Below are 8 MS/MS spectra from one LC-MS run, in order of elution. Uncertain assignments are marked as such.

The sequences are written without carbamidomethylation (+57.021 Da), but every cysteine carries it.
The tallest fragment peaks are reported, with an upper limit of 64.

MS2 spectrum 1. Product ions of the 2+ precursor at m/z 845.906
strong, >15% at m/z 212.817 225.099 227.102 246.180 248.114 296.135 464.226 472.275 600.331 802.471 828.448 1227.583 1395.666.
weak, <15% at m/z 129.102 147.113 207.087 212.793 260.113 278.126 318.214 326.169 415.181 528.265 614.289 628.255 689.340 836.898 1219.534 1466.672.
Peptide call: HSAPAPQEASN(+0.98)GAPEVK (prob. 0.95)
Intensity explained: 56%
Bond coverage: 8 of 16
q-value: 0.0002
From protein: Coronin (DPMN_178952, A0A9D4EDQ1)
Peak assignments: 129.102 = y1-H2O, 147.113 = y1, 207.087 = b2-H2O, 225.099 = b2, 227.102 = int PE, 246.180 = y2, 278.126 = b3-H2O, 296.135 = b3, 326.169 = int PEV, 464.226 = b5, 472.275 = y4, 600.331 = y6, 614.289 = y12^2, 628.255 = int PQEASN(+0.98), 689.340 = b7, 836.898 = prec-H2O^2, 1219.534 = b13, 1227.583 = y12, 1395.666 = y14

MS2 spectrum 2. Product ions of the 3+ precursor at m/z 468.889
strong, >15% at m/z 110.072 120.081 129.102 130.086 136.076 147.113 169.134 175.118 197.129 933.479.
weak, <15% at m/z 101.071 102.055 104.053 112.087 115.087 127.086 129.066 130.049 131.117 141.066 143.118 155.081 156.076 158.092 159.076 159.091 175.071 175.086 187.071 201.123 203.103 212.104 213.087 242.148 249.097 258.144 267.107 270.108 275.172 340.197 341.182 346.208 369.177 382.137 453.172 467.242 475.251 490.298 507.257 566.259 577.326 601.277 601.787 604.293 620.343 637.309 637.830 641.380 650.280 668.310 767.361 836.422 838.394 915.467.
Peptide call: ADEHLAYEEAQK selected as M+1 (prob. 0.99)
Intensity explained: 46%
Bond coverage: 9 of 11
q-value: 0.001
From protein: Annexin (DPMN_157231, A0A9D4EHH8)
Peak assignments: 101.071 = imm Q, 102.055 = imm E, 110.072 = imm H, 129.102 = y1-H2O, 130.086 = y1-NH3, 136.076 = imm Y, 147.113 = y1, 159.076 = a2, 187.071 = b2, 258.144 = y2-NH3, 275.172 = y2, 346.208 = y3, 382.137 = int DEH, 453.172 = b4, 467.242 = y8-H2O^2, 475.251 = y4, 566.259 = b5, 604.293 = y5, 767.361 = y6, 838.394 = y7

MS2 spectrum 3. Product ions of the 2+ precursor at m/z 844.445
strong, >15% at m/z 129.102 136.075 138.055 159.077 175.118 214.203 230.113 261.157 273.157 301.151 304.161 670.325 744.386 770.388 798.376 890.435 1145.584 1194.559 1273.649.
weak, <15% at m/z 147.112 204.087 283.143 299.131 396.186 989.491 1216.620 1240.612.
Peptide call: SAAALGASDAKPESAVNK selected as M+1 (prob. 0.90)
Intensity explained: 56%
Bond coverage: 9 of 17
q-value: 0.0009
From protein: GYF domain-containing protein (DPMN_120162, A0A9D4GJW4)
Peak assignments: 129.102 = y1-H2O, 147.112 = y1, 159.077 = b2, 230.113 = b3, 261.157 = y2, 273.157 = a4, 283.143 = b4-H2O, 301.151 = b4, 744.386 = y7, 1145.584 = y11, 1216.620 = y12, 1273.649 = y13

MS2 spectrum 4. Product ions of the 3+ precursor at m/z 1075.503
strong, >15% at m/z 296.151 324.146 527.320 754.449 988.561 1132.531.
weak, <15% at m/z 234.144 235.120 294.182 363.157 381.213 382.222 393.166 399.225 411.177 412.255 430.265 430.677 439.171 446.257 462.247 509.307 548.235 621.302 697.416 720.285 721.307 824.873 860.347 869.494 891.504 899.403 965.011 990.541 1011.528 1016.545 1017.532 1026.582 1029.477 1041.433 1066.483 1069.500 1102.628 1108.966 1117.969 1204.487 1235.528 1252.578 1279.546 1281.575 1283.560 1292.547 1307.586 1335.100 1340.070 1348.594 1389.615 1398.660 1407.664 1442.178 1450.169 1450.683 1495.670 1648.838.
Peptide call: HWSHGDGTYYGKGEGGACSLNPHGGLPPVSK selected as M+2 (prob. 0.85)
Intensity explained: 68%
Bond coverage: 14 of 30
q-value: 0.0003
From protein: Uncharacterized protein (DPMN_131114, A0A9D4H414)
Peak assignments: 234.144 = y2, 235.120 = int PH, 294.182 = int PPV, 296.151 = a2, 324.146 = b2, 381.213 = int PPVS, 393.166 = b3-H2O, 411.177 = b3, 412.255 = y4-H2O, 430.265 = y4, 430.677 = b8-H2O^2, 446.257 = y9^2, 462.247 = int LNPH, 509.307 = y5-H2O, 527.320 = y5, 548.235 = b4, 697.416 = y7, 720.285 = b6, 754.449 = y8, 860.347 = b8-H2O, 891.504 = y9, 988.561 = y10, 1041.433 = b9, 1108.966 = b21-H2O^2, 1117.969 = b21^2, 1204.487 = b10, 1340.070 = b26-NH3^2, 1348.594 = b26^2, 1389.615 = b12, 1450.169 = y29^2, 1450.683 = y29^2 M+1

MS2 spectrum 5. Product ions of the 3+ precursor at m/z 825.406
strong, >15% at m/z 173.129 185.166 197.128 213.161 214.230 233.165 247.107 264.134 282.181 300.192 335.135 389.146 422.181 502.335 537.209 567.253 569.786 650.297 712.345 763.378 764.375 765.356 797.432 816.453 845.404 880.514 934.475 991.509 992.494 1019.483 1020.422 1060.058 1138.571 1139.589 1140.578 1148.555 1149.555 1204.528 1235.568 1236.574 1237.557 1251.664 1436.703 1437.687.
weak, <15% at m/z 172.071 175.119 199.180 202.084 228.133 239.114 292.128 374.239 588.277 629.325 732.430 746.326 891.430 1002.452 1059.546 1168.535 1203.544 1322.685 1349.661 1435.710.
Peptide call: QYDWKDSNLALFGSDTEKQVK selected as M+2 (prob. 0.85) or QYDWKDSN(+0.98)LALFGSDTEKQVK selected as M+1 (prob. 0.05)
Intensity explained: 29%
Bond coverage: 9 of 20
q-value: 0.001
Peak assignments, assuming the first: 264.134 = a2, 292.128 = b2, 374.239 = y3, 389.146 = b3-H2O, 502.335 = y4, 567.253 = b9-NH3^2, 569.786 = y10^2, 732.430 = y6, 934.475 = y8, 991.509 = y9, 1020.422 = b8-NH3, 1138.571 = y10, 1203.544 = b10-H2O, 1204.528 = b10-NH3, 1251.664 = y11, 1322.685 = y12

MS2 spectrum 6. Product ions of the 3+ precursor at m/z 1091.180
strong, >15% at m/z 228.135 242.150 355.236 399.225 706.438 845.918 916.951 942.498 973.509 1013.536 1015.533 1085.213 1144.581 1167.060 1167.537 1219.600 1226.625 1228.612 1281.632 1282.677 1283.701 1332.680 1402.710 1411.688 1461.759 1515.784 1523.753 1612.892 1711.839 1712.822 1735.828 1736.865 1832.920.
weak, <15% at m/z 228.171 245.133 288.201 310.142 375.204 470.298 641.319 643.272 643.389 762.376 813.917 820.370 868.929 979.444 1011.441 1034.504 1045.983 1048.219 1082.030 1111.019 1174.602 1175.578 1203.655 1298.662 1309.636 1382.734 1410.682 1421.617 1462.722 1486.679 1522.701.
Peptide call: QVFSESMQLEEEPPDIEHMAPSQEAIAAR selected as M+2 (prob. 0.90)
Intensity explained: 45%
Bond coverage: 12 of 28
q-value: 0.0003
From protein: Ankyrin repeat domain-containing protein (DPMN_010266, A0A9D4N2V2)
Peak assignments: 228.135 = b2, 242.150 = int QL, 310.142 = int PPD, 375.204 = b3, 641.319 = y12^2, 762.376 = y14^2, 916.951 = y17^2, 942.498 = y9, 1013.536 = y10, 1045.983 = y19^2, 1144.581 = y11, 1167.060 = y21^2, 1281.632 = y12, 1410.682 = y13, 1411.688 = y13 M+1, 1523.753 = y14, 1735.828 = y16, 1832.920 = y17

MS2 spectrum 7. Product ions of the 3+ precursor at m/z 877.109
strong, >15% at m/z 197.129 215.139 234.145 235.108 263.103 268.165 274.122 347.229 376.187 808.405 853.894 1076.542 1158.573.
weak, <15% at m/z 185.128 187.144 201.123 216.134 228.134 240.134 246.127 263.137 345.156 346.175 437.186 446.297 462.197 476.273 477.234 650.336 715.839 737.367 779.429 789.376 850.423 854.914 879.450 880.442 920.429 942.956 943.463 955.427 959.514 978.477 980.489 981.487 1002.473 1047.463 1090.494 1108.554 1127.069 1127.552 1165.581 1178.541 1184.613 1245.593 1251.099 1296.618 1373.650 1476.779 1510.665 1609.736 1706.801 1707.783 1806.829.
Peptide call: DFLTPVAWYEDREVQGFEVISK selected as M+1 (prob. 0.90)
Intensity explained: 50%
Bond coverage: 9 of 21
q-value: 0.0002
From protein: Homogentisate 1,2-dioxygenase (DPMN_052066, A0A9D4CKA8)
Peak assignments: 197.129 = int PV, 201.123 = int IS, 215.139 = y4-NH3^2, 216.134 = y2-H2O, 228.134 = int VQ, 234.145 = y2, 235.108 = a2, 263.103 = b2, 268.165 = int PVA, 347.229 = y3, 376.187 = b3, 446.297 = y4, 462.197 = int QGFE, 477.234 = b4, 779.429 = y7, 942.956 = y15^2, 943.463 = y15^2 M+1, 978.477 = y16^2, 1076.542 = y18^2, 1127.069 = y19^2

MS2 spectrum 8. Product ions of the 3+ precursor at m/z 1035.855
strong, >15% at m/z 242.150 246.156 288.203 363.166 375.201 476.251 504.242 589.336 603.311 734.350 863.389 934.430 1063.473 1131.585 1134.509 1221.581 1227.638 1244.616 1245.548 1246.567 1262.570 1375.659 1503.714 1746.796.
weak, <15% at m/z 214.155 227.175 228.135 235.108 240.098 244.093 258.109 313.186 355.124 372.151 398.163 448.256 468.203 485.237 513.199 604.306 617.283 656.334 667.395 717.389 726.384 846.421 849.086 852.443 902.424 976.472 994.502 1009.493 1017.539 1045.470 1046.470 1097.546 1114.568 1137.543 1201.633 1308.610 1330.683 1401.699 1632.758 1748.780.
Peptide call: TALPGENDIILLGDFNLSPDTKDFDDLR selected as M+1 (prob. 0.55)
Peak assignments: 288.203 = y2, 1009.493 = y8, 1097.546 = y19^2, 1221.581 = y10, 1308.610 = y11

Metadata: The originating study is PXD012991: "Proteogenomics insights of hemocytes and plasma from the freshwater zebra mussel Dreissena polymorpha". The biological source of the sample is Dreissena polymorpha. Proteins run briefly into SDS-PAGE, excised as a single band, trypsin digested; peptides analysed by LC-MS/MS on a Q Exactive HF. The proteins were cleaved with trypsin.